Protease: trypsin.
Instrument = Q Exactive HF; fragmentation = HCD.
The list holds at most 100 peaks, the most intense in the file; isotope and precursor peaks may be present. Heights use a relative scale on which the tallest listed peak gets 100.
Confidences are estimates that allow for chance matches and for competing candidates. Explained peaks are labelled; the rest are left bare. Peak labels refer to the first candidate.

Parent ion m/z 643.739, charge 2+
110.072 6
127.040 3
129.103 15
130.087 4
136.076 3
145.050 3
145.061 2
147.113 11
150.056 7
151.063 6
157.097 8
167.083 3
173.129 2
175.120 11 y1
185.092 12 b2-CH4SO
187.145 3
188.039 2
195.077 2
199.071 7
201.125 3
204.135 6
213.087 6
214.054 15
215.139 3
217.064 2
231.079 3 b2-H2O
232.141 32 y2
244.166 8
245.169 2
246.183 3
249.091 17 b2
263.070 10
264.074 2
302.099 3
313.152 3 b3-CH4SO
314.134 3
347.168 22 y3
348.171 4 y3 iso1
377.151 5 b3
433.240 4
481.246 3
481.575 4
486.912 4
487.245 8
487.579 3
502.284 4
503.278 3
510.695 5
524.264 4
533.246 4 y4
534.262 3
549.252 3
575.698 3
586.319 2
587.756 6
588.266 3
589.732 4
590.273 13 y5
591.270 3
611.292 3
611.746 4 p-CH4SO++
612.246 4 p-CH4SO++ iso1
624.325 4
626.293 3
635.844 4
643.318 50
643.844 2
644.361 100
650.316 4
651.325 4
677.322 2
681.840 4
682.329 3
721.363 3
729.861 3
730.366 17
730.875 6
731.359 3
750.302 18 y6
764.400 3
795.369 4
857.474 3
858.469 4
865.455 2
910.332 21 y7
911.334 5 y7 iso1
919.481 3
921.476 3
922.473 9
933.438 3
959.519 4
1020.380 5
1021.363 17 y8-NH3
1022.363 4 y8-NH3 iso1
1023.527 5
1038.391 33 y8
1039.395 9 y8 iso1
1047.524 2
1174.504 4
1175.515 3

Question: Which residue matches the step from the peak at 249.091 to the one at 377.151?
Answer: Gap 128.060: glutamine (Q), residue mass 128.059.

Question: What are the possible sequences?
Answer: TM[Oxidation]QC[Carbamidomethyl]C[Carbamidomethyl]GWN[Deamidated]GR
ID confidence: 0.99

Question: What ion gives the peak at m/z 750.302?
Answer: Peak at m/z 750.302, assigned y6: the last 6 residues (CGWNGR), charge 1+.

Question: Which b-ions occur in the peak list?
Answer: b2 and b3.

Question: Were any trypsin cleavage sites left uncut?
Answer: The peptide contains none.